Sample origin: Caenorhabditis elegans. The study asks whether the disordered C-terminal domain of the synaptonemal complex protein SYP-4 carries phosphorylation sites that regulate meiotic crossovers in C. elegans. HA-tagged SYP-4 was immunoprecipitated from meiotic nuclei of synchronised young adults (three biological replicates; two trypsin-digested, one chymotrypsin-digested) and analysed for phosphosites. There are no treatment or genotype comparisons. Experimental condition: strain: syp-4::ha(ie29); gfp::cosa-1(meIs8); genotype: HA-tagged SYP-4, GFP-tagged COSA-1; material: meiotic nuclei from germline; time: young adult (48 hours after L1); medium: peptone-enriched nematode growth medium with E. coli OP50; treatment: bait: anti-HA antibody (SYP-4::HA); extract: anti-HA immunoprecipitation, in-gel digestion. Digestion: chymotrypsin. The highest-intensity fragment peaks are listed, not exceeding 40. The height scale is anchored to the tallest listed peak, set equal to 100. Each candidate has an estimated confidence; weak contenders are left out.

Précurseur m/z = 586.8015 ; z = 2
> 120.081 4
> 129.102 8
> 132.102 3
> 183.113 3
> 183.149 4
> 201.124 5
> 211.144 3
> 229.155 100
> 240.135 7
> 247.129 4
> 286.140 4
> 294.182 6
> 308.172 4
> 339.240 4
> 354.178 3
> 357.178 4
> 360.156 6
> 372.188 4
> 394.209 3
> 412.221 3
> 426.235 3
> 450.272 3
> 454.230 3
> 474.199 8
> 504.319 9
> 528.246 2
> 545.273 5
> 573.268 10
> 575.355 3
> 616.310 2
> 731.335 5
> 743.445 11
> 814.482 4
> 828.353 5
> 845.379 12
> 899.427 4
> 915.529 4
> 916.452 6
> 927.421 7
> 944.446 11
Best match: KNEPFDNVPL
Match confidence: 99%
Alternatives: none close
Modifications: none
Formula: C53H81N13O17
Calculated mass: 1171.5873 Da
Bonds covered: 6 of 9
From protein: Phosphatidylinositol transfer protein N-terminal domain-containing protein (CELE_Y54F10AR.1, Q965T2)
Residues: 43-52
Observed mass: 1171.588 Da
Stretches of unproven order: K1-E3, P4-F5
Ions assigned: 132.102 = y1 +L, 229.155 = y2 +P, 372.188 = b3 +KNE, 616.310 = b5 +PF, 731.335 = b6 +D, 845.379 = b7 +N, 944.446 = b8 +V, 211.144 = y2-H2O, 354.178 = b3-H2O, 828.353 = b7-NH3, 927.421 = b8-NH3, 916.452 = a8, 360.156 = int. PFD, 474.199 = int. PFDN, 573.268 = int. PFDNV, 120.081 = imm. F